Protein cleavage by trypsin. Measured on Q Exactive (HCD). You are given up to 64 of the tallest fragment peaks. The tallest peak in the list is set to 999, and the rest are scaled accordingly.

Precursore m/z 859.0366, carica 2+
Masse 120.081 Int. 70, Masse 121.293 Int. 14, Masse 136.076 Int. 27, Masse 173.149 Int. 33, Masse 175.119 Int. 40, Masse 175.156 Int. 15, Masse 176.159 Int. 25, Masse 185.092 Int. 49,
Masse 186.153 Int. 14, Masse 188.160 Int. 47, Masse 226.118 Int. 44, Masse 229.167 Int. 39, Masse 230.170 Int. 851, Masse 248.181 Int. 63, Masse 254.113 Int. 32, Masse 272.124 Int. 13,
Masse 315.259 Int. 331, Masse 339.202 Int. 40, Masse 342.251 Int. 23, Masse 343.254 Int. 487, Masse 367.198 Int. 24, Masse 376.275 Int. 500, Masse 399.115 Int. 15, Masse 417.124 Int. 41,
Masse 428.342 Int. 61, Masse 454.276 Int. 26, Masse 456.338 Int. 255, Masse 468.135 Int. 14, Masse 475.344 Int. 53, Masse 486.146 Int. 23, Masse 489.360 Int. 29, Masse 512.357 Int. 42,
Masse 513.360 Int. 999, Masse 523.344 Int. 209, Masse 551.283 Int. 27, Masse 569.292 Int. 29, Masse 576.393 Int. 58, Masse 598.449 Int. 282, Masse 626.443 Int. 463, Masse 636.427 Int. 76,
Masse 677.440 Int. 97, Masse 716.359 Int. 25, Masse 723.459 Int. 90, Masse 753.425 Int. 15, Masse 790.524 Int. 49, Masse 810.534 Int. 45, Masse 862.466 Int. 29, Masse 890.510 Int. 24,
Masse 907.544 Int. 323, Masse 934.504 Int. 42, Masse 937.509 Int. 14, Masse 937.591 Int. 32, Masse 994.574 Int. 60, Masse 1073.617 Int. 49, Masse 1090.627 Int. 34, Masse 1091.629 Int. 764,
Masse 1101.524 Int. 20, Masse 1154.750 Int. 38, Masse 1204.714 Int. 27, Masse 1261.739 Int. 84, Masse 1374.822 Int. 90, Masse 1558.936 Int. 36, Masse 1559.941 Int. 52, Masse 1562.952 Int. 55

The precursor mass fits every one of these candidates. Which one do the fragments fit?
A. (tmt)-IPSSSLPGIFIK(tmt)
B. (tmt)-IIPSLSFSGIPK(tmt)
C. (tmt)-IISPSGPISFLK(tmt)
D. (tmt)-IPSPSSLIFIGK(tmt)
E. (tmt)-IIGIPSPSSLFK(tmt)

Best fit: E
Ion types: b and y; matched: 5 for A, 5 for B, 8 for C, 3 for D and 16 for E.

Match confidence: 99%
Interpreted peaks: 513.360 [b3] | 230.170 [intact tag] | 1091.629 [y8] | 376.275 [y1] | 343.254 [b1] | 626.443 [b4] | 315.259 [a1] | 907.544 [y6] | 598.449 [a4] | 456.338 [b2] | 523.344 [y2] | 723.459 [y4] | 1374.822 [y11] | 1261.739 [y10] | 636.427 [y3] | 120.081 [imm F] | 428.342 [a2] | 994.574 [y7] | 185.092 [int(PS)] | 1073.617 [y8-H2O] | 810.534 [b6] | 254.113 [int(SPS-H2O)] | 569.292 [int(PSPSSL)] | 1204.714 [y9] | 454.276 [y6++] | 890.510 [y6-NH3] | 272.124 [int(SPS)]